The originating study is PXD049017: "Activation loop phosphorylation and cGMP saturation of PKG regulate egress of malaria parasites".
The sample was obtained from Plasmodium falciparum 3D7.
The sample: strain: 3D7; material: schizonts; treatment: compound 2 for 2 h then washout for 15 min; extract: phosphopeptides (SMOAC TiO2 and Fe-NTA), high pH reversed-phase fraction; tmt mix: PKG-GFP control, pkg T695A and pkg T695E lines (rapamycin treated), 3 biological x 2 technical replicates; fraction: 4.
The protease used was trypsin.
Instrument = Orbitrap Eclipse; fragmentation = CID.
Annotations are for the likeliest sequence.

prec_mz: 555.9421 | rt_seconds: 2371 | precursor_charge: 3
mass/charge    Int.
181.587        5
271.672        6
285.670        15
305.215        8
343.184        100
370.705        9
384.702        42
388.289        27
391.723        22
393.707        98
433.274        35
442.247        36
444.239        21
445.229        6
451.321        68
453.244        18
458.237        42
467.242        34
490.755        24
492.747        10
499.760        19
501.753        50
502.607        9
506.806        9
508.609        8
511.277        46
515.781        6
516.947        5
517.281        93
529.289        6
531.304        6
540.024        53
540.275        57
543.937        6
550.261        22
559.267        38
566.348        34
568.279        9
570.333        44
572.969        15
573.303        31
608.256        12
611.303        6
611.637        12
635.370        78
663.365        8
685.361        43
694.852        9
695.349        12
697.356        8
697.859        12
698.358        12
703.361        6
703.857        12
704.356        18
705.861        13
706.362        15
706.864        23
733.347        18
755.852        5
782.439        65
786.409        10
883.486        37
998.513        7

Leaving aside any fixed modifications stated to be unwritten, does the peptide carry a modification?
Yes. Reportable: a TMTpro tag on the N-terminus, phosphorylation on S6 and a TMTpro tag on K8.

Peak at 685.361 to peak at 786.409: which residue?
Gap 101.048: threonine (T), residue mass 101.048.

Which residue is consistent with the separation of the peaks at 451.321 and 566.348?
Gap 115.027: aspartate (D), residue mass 115.027.

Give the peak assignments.
343.184 is b3(2+); 393.707 is b4(2+); 635.370 is y3-H3PO4; 451.321 is y1; 782.439 is y4-H3PO4; 501.753 is b6-H3PO4(2+); 570.333 is b2; 685.361 is b3; 458.237 is b5-H2O(2+); 384.702 is b4-H2O(2+); 559.267 is b7-H3PO4(2+); 883.486 is y5-H3PO4; 442.247 is y5-H3PO4(2+); 433.274 is b1; 467.242 is b5(2+); 566.348 is y2; 391.723 is y4-H3PO4(2+); 499.760 is y6-H3PO4(2+); 733.347 is y3; 285.670 is b2(2+); 608.256 is b7(2+); 786.409 is b4; 305.215 is intact tag; 998.513 is y6-H3PO4

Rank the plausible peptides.
(tmtpro)-QHDTFS(ph)DK(tmtpro)
Confidence: secure, 99%
Could also be: none found

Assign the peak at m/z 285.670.
Ion: b2(2+). m/z: 285.670. Corresponds to the first 2 residues (QH), charge 2+.